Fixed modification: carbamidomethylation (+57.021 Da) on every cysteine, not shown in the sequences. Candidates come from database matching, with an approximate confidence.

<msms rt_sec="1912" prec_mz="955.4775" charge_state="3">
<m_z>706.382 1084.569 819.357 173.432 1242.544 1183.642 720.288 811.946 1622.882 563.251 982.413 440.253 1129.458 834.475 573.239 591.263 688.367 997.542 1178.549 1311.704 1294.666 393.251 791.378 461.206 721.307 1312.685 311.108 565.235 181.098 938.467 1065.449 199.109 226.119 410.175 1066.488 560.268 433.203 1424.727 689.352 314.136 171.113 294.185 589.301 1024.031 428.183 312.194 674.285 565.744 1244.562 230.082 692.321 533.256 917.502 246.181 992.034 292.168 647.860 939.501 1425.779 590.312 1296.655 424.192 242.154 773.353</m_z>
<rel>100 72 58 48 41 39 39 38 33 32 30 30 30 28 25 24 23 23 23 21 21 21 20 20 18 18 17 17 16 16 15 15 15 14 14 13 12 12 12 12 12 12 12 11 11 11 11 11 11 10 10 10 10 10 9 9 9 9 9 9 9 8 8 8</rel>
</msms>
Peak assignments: 246.181: y2, 393.251: y3, 706.382: y6, 834.475: y7, 997.542: y8, 1084.569: y9, 1183.642: y10, 1311.704: y11, 1622.882: y14, 811.946: y14++, 428.183: b4, 720.288: b6, 819.357: b7, 410.175: b7++, 982.413: b8, 1129.458: b9, 565.235: b9++, 1242.544: b10, 688.367: y6-H2O, 689.352: y6-NH3, 1294.666: y11-NH3, 573.239: b5-H2O, 1178.549: b10-CH4SO, 171.113: int(PT-CO), 181.098: int(PT-H2O), 199.109: int(PT), 226.119: int(N(-nh3)K), 242.154: int(LQ), 292.168: int(KY), 294.185: int(LPT-H2O), 311.108: int(YM(ox)), 312.194: int(LPT), 314.136: int(PTD), 424.192: int(YM(ox)L), 440.253: int(PTLQ), 461.206: int(PTDF)
What it could be:
#1 DSN(-nh3)KYEVYM(ox)LPTLQVSYKPTDFVK (70%)
#2 anything else (30%)
Measured neutral mass: 2863.411 Da

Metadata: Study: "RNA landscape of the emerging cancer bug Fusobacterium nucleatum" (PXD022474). Sample organism: Fusobacterium nucleatum subsp. nucleatum ATCC 23726. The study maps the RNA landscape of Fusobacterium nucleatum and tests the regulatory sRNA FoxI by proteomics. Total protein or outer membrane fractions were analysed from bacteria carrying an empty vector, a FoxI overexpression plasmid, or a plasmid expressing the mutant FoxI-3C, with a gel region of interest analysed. Sample conditions: strain: ATCC 23726. Proteins were subjected to digestion with trypsin. Spectra were recorded on Orbitrap Fusion using HCD fragmentation.